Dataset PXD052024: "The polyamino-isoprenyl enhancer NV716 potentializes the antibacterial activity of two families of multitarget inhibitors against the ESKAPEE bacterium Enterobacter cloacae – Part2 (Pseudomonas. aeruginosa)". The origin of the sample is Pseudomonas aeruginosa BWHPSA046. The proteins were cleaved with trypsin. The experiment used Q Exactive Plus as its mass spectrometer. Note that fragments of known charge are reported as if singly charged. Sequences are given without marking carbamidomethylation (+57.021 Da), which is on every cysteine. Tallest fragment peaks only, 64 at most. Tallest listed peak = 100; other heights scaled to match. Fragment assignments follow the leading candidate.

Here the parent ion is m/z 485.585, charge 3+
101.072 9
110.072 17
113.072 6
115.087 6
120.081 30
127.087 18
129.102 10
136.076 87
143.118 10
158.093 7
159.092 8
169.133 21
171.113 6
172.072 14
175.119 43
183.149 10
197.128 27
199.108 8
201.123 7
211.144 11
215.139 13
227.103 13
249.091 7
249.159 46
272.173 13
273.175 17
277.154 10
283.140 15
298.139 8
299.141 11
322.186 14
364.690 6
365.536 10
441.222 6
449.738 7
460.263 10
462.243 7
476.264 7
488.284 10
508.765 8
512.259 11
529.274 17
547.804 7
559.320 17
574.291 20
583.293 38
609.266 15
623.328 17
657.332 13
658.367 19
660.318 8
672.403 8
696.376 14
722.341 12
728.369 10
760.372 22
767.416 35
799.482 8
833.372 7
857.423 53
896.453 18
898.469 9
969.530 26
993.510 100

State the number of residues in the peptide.
13 residues.

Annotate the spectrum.
175.119 y(1)+ +R; 441.222 y(3)+ +HE; 512.259 y(4)+ +A; 583.293 y(5)+ +A; 696.376 y(6)+ +L; 767.416 y(7)+ +A; 896.453 y(8)+ +E; 993.510 y(9)+ +P; 277.154 b(2)+ +LY; 158.093 y(1)-NH3+; 283.140 y(5)-H2O++; 249.159 a(2)+; 199.108 internal PE-CO; 227.103 internal PE; 298.139 internal PEA; 110.072 imm(H); 136.076 imm(Y)

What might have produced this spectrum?
LYANPEALAAHER
ID confidence: very high, 99%

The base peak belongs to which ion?
At m/z 993.510: y(9)+, corresponding to the last 9 residues (PEALAAHER), charge 1+.

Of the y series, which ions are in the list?
y1, y3, y4, y5, y6, y7, y8 and y9.